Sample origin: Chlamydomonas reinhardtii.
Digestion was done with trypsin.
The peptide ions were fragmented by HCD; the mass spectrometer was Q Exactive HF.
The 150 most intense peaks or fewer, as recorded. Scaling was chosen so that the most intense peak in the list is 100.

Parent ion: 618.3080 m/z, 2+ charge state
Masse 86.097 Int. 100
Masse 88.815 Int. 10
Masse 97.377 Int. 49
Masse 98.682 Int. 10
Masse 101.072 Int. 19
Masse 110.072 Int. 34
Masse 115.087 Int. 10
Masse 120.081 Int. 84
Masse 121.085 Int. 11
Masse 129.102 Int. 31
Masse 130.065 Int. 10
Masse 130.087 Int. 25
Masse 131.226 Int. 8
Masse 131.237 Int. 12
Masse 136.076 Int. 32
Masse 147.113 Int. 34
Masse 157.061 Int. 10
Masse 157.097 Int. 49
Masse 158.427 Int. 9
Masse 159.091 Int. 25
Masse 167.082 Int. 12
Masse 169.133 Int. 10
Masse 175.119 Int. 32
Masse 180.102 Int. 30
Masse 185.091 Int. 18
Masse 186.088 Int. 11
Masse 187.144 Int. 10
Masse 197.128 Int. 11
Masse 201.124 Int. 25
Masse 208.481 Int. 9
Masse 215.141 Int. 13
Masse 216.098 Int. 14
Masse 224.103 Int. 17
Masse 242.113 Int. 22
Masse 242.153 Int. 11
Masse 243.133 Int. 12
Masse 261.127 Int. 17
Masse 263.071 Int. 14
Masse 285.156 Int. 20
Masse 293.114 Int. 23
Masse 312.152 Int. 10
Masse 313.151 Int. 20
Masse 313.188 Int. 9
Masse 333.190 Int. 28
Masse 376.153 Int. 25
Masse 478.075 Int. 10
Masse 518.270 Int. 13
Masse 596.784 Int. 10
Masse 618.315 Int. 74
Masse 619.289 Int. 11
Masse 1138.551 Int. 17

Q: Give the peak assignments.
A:
* 86.097 = Imm-L/I
* 101.072 = Imm-Q
* 129.102 = y1-H2O
* 130.087 = y1-NH3
* 136.076 = Imm-Y
* 147.113 = y1
* 157.097 = a2
* 159.091 = Imm-W
* 167.082 = b2-H2O
* 185.091 = b2
* 216.098 = int(SGA)
* 224.103 = b3-H2O
* 242.113 = b3
* 285.156 = a4
* 313.151 = b4
* 333.190 = y2
* 518.270 = y4
* 1138.551 = y10

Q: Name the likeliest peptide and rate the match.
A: {"PSGAIYEGQWK": "99%"}